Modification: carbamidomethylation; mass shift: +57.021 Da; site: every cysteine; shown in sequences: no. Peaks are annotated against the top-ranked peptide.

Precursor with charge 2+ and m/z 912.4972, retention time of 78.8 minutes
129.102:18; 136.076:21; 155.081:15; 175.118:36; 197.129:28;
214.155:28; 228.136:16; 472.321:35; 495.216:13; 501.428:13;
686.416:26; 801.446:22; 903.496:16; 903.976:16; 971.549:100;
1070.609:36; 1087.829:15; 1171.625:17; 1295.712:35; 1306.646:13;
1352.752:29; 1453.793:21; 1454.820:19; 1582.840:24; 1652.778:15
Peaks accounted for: y9 = 971.549; y10 = 1070.609; y1 = 175.118; y12 = 1295.712; y4 = 472.321; y13 = 1352.752; a2 = 214.155; y6 = 686.416; y15 = 1582.840; y7 = 801.446; y14 = 1453.793; p-H2O(2+) = 903.496; p-NH3(2+) = 903.976; internal GP = 155.081
Proposed sequence: QIETGPQVGIDVDAILR
Chance of being right: 99%
Modified residues: none
Molecular formula: C79H134N22O27
Theoretical neutral mass: 1822.9789 Da
Error: +0.5 ppm
Intensity explained: 70%
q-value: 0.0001
From protein: Pre-mRNA-splicing factor SYF1 (ASPBRDRAFT_199311, A0A1L9U973)
Protein's organism: Aspergillus brasiliensis
Observed mass: 1822.980 Da

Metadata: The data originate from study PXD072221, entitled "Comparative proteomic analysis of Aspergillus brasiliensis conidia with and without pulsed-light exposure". Sample origin: Aspergillus brasiliensis CBS 101740. Experimental condition: strain: CBS 101740; material: conidia; treatment: untreated control; dose: 0 J/cm2. For digestion, trypsin was used. Acquired on Q Exactive HF.